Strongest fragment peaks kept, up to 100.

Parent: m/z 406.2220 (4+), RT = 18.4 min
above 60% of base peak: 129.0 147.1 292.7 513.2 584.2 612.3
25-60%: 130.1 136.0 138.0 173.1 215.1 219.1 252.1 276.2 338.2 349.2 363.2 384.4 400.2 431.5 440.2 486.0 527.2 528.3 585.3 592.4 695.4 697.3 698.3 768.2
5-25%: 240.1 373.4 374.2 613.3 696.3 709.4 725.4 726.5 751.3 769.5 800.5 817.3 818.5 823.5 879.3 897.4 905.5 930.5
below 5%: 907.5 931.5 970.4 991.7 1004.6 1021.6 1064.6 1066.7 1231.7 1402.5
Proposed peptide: AIRDGVIEAGINHEK - 98%
Mods: none; Elemental formula: C69H116N22O23; Calculated mass: 1620.8584 Da; Mass error: +0.3 ppm; Backbone bonds with an ion: 9 of 14; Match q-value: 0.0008; Stretches of unproven order: A1-D4, G10-I11, N12-H13
Fragment assignments: 129.0 -> y1-18, 147.1 -> y1, 276.2 -> y2, 349.2 -> y6(2+), 363.2 -> b7(2+), 384.4 -> y7(2+), 513.2 -> b5, 527.2 -> y4, 584.2 -> y11(2+), 612.3 -> b6, 613.3 -> b6+i, 697.3 -> y6, 725.4 -> b7, 751.3 -> y7-17, 768.2 -> y7, 897.4 -> y8, 907.5 -> b9-18

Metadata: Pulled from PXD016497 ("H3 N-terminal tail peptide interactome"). This sample is of Xenopus laevis origin. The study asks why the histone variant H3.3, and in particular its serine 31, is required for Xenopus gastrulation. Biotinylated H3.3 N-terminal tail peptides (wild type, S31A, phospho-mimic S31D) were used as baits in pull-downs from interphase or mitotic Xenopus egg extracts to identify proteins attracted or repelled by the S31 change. Recorded for this sample: material: egg extract; extract: biotinylated H3.3 N-terminal tail peptide pull-down, streptavidin beads. Proteins were digested with trypsin. Tandem mass spectra were obtained on Orbitrap Fusion by means of HCD fragmentation. Expect fragment mass errors of up to 0.5 m/z.